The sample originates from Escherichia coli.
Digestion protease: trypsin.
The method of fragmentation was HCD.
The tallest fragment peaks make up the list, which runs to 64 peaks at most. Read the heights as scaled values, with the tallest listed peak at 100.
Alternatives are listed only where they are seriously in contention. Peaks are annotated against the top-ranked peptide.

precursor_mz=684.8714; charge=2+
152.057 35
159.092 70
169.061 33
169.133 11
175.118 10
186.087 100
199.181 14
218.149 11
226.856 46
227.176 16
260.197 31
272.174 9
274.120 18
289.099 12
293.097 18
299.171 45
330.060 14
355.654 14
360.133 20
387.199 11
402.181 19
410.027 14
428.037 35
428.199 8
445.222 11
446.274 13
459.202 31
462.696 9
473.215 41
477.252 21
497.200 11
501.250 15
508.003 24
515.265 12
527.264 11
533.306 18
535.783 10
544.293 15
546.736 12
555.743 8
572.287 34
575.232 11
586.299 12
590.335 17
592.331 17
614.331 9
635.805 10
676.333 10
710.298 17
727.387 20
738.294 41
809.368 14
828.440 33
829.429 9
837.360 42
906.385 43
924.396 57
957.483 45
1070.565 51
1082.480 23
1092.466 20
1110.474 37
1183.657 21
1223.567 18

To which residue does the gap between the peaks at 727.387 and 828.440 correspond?
The gap is 101.053, which matches threonine (T), residue mass 101.048.

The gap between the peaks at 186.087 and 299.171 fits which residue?
The residue mass of leucine or isoleucine (L/I) is 113.084, which matches the gap of 113.084.

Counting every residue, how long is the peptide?
Its length is 13 residues.

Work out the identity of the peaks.
218.149 y2; 477.252 y5; 590.335 y6; 727.387 y7; 828.440 y8; 957.483 y9; 1070.565 y10; 535.783 y10++; 1183.657 y11; 592.331 y11++; 186.087 b2; 299.171 b3; 527.264 y10-NH3++; 169.061 b2-NH3; 274.120 internal-MAA

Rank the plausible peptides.
GQILETHLGMAAK (high, 99%)

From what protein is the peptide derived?
DNA-directed RNA polymerase subunit beta (rpoB, P0A8V4), residues 1110 to 1122.

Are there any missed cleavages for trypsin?
No, none.

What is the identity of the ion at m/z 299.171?
At m/z 299.171 the ion is b3, which denotes the first 3 residues (GQI), charge 1+.

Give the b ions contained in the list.
b2 and b3.